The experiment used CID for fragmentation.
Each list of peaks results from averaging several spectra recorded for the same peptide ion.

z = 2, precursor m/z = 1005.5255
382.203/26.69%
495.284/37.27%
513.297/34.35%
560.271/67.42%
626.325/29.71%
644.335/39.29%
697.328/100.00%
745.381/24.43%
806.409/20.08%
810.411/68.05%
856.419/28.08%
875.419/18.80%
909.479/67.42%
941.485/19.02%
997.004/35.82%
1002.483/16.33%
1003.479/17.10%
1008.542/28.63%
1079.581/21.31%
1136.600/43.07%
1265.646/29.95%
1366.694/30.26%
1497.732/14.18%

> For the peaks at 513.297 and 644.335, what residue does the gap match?
It works out to 131.038, which fits methionine (M) (residue mass 131.040).

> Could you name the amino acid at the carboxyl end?
R = arginine.

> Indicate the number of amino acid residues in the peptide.
It has 20 residues.

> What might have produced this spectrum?
1. GALGTLMTEGAVVIHGDNVR, very strong

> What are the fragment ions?
382.203: b5-H2O
495.284: b6-H2O
513.297: b6
560.271: y5
626.325: b7-H2O
644.335: b7
697.328: y6
745.381: b8
810.411: y7
909.479: y8
941.485: y18++
997.004: parent-NH3++
1002.483: b11
1003.479: b11 13C
1008.542: y9
1079.581: y10
1136.600: y11
1265.646: y12
1366.694: y13
1497.732: y14

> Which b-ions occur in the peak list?
b6, b7, b8 and b11.

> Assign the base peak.
The identity of the m/z 697.328 peak is y6: the last 6 residues (HGDNVR), charge 1+.

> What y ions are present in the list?
y5, y6, y7, y8, y9, y10, y11, y12, y13, y14 and y18.

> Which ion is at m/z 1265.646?
m/z 1265.646, ion y12, the last 12 residues (EGAVVIHGDNVR), charge 1+.